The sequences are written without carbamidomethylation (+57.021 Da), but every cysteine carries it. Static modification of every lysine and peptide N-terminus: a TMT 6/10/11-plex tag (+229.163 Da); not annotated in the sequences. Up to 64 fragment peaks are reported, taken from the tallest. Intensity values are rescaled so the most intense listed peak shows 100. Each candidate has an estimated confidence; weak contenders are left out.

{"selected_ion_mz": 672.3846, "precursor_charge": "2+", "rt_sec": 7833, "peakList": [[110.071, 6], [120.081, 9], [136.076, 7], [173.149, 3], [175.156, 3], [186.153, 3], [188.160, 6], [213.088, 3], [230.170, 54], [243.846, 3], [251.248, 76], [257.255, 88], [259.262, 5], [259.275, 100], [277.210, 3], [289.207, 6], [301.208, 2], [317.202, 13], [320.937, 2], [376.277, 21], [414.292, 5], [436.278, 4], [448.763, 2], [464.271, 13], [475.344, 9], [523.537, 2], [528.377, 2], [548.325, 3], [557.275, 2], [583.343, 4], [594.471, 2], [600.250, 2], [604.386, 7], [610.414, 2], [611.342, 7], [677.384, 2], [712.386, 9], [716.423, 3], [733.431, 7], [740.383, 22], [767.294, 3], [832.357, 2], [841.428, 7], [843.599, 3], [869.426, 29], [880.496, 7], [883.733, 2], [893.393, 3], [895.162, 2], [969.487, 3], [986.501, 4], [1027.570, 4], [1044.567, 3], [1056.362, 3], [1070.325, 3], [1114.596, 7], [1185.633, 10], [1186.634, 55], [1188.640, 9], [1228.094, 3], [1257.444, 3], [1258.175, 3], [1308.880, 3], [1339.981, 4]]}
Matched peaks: 376.277 y1; 475.344 y2; 604.386 y3; 733.431 y4; 880.496 y5; 1027.570 y6; 317.202 b1; 464.271 b2; 611.342 b3; 740.383 b4; 869.426 b5; 289.207 a1; 436.278 a2; 583.343 a3; 712.386 a4; 841.428 a5; 120.081 immonium F; 230.170 whole tag
Possible sequences:
* SFFEEVK: confident
Modified residues: only the fixed ones; Error: +0.6 ppm; Share of listed intensity explained: 33%; Bonds covered: 6 of 6; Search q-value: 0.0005; From protein: Nicalin (MGAL_10B066072, A0A8B6BPE2); Location: 353-359; Taxon: Mytilus galloprovincialis; Neutral mass: 1342.755 Da

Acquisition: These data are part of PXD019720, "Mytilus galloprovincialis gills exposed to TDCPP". The sample was prepared from Mytilus galloprovincialis. Experimental condition: run type: fraction series; material: gills; mixed conditions: control, solvent control (acetone) and TDCPP 10 µg/L at 7 and 28 days; extract: high pH reversed-phase peptide fraction; fraction: fraction 5. Peptides were produced with trypsin as the protease. The spectra were recorded on LTQ Orbitrap Elite.